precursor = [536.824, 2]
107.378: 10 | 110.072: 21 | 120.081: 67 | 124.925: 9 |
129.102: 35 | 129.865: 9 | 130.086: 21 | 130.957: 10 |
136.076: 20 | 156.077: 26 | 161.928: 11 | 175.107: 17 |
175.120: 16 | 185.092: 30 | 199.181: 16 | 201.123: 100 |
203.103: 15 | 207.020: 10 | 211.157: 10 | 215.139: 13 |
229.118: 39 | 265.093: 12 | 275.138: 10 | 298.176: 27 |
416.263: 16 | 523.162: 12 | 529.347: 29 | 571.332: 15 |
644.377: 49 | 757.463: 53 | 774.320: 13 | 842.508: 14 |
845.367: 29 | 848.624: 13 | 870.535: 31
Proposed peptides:
1) TTLLDILAGR (0.99)
Chemical formula: C47H85N13O15
Calculated mass: 1071.6288 Da
Protein: ATP-binding cassette sub-family G member 2 (A0A6C0SMT1)
Residues the ladder does not order: L7-G9
Assignments: a2+ at 175.107 | y1+ at 175.120 | b2-H2O+ at 185.092 | b2+ at 203.103 | b3-H2O+ at 298.176 | y4+ at 416.263 | y5+ at 529.347 | y6+ at 644.377 | y7+ at 757.463 | y8+ at 870.535

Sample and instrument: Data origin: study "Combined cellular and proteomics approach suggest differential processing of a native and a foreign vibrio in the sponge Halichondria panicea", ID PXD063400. Sample: Halichondria panicea. Recorded for this sample: material: dissociated sponge cells. Protease for the digest: trypsin. Fragmentation was carried out by HCD, with Q Exactive Plus as the instrument.